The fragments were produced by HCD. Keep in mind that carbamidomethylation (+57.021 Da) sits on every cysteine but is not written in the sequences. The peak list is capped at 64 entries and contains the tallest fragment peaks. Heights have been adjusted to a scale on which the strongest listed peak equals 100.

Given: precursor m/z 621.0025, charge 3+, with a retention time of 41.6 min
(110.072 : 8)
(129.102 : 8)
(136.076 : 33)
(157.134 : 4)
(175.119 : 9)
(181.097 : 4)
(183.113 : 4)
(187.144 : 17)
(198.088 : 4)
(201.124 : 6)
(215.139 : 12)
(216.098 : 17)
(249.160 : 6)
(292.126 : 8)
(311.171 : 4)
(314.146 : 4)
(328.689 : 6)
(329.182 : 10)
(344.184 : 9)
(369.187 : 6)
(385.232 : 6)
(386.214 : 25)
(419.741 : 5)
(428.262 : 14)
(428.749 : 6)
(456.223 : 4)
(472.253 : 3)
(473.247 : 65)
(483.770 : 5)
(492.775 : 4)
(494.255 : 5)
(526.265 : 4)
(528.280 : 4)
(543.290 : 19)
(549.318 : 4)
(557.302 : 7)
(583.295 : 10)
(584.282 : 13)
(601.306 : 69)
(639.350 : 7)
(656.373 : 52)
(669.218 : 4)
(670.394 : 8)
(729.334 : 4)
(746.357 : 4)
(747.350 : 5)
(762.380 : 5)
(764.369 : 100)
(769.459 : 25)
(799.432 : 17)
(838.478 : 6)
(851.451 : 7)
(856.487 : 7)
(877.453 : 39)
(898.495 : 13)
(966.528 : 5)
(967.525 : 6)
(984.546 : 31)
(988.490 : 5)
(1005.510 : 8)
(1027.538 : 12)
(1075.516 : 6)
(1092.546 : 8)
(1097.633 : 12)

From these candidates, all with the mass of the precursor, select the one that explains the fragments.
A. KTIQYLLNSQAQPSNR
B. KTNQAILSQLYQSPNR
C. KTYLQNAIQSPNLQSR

The answer is B. How many b and y ions does each candidate match? 3 for A, 20 for B and 2 for C.

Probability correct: 0.99
Ion assignments: 175.119 y(1), 386.214 y(3), 473.247 y(4), 601.306 y(5), 764.369 y(6), 877.453 y(7), 1005.510 y(8), 1092.546 y(9), 472.253 b(4), 543.290 b(5), 656.373 b(6), 328.689 b(6)^2, 769.459 b(7), 385.232 b(7)^2, 856.487 b(8), 428.749 b(8)^2, 984.546 b(9), 492.775 b(9)^2, 1097.633 b(10), 549.318 b(10)^2, 369.187 y(3)-NH3, 456.223 y(4)-NH3, 583.295 y(5)-H2O, 584.282 y(5)-NH3, 746.357 y(6)-H2O, 747.350 y(6)-NH3, 988.490 y(8)-NH3, 494.255 y(8)-H2O^2, 1075.516 y(9)-NH3, 526.265 b(5)-NH3, 639.350 b(6)-NH3, 838.478 b(8)-H2O, 419.741 b(8)-H2O^2, 966.528 b(9)-H2O, 967.525 b(9)-NH3, 483.770 b(9)-H2O^2, 183.113 internal LS-H2O, 198.088 internal TN-H2O, 201.124 internal LS, 216.098 internal TN, 311.171 internal LSQ-H2O, 314.146 internal NQA, 329.182 internal LSQ, 136.076 imm Y